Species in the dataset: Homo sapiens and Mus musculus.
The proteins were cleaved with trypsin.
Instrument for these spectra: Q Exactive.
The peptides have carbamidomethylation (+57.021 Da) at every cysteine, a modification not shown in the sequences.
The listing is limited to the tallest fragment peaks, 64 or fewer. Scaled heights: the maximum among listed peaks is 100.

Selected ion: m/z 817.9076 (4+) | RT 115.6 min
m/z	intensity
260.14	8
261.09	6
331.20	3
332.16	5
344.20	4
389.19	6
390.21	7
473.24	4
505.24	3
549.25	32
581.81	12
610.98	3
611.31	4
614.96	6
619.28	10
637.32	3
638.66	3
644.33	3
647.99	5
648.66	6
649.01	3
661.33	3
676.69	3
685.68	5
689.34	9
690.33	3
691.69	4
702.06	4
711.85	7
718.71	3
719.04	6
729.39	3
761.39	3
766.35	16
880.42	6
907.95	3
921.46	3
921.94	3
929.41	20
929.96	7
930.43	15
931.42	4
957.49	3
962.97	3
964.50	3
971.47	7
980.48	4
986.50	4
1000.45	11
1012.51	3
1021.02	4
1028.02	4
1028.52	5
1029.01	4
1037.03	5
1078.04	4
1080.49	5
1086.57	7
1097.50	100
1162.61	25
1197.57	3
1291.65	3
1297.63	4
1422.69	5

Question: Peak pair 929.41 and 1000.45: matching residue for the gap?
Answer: Subtraction gives 71.04, which matches the residue mass of alanine (A) (71.04).

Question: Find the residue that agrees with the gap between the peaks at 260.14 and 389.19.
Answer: The gap is 129.05, which matches glutamate (E), residue mass 129.04.

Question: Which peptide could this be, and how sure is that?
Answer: MKETAENYLGHTAKNAVITVPAYFNDSQR
Chance of being right: 99%

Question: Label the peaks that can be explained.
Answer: 1097.50: y9; 549.25: y9(2+); 929.41: y7; 766.35: y6; 1000.45: y8; 619.28: y5; 260.14: b2; 929.96: b17(2+); 390.21: y3; 1086.57: b20(2+); 389.19: b3; 880.42: b16(2+); 1028.52: b19-18(2+) iso1; 332.16: int PAY; 1037.03: b19(2+); 1080.49: b9; 1078.04: b20-17(2+); 986.50: b18(2+); 691.69: b19(3+); 1028.02: b19-18(2+); 505.24: y4

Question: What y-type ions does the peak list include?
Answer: y3, y4, y5, y6, y7, y8 and y9.

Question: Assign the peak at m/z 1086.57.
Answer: The annotation at m/z 1086.57 is b20(2+), which stands for the first 20 residues (MKETAENYLGHTAKNAVITV), charge 2+.